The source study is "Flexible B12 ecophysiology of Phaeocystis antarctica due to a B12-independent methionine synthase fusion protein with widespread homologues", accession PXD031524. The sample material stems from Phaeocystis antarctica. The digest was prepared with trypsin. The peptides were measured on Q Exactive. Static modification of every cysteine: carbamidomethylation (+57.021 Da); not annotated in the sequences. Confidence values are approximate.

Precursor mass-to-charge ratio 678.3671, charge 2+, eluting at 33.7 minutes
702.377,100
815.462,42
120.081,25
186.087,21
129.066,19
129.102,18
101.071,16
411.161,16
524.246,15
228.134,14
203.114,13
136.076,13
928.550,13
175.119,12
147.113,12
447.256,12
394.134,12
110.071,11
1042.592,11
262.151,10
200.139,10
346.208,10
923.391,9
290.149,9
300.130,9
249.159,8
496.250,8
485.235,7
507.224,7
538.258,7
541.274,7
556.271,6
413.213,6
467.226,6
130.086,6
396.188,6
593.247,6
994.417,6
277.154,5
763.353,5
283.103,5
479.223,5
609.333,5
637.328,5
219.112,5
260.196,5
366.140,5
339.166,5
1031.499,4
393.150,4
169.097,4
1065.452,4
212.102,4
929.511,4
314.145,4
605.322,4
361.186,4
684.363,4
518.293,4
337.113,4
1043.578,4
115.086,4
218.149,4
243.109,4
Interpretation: GAGQNIIPSATGAAK
Posterior probability: 99%
Mods: none | Calculated monoisotopic mass: 1354.7205 Da | Precursor error: -0.6 ppm | Explained intensity: 60% | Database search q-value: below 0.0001 | Organism: Phaeocystis antarctica | Observed mass: 1354.720 Da
Peak labels:
702.377,100 <y8>
815.462,42 <y9>
120.081,25 <?>
186.087,21 <b3>
129.066,19 <b2>
129.102,18 <y1-H2O>
101.071,16 <a2>
411.161,16 <b5-NH3>
524.246,15 <b6-NH3>
228.134,14 <internal-NI>
203.114,13 <?>
136.076,13 <?>
928.550,13 <y10>
175.119,12 <?>
147.113,12 <y1>
447.256,12 <y5>
394.134,12 <?>
110.071,11 <?>
1042.592,11 <y11>
262.151,10 <?>
200.139,10 <y2-H2O>
346.208,10 <y4>
923.391,9 <?>
290.149,9 <?>
300.130,9 <internal-GQN>
249.159,8 <?>
496.250,8 <?>
485.235,7 <internal-PSATGA>
507.224,7 <?>
538.258,7 <?>
541.274,7 <b6>
556.271,6 <?>
413.213,6 <internal-GQNI>
467.226,6 <?>
130.086,6 <y1-NH3>
396.188,6 <?>
593.247,6 <?>
994.417,6 <?>
277.154,5 <?>
763.353,5 <?>
283.103,5 <?>
479.223,5 <?>
609.333,5 <?>
637.328,5 <b7-NH3>
219.112,5 <?>
260.196,5 <?>
366.140,5 <?>
339.166,5 <?>
1031.499,4 <?>
393.150,4 <?>
169.097,4 <?>
1065.452,4 <?>
212.102,4 <?>
929.511,4 <?>
314.145,4 <b4>
605.322,4 <y7>
361.186,4 <?>
684.363,4 <y8-H2O>
518.293,4 <y6>
337.113,4 <?>
1043.578,4 <?>
115.086,4 <?>
218.149,4 <y2>
243.109,4 <internal-QN>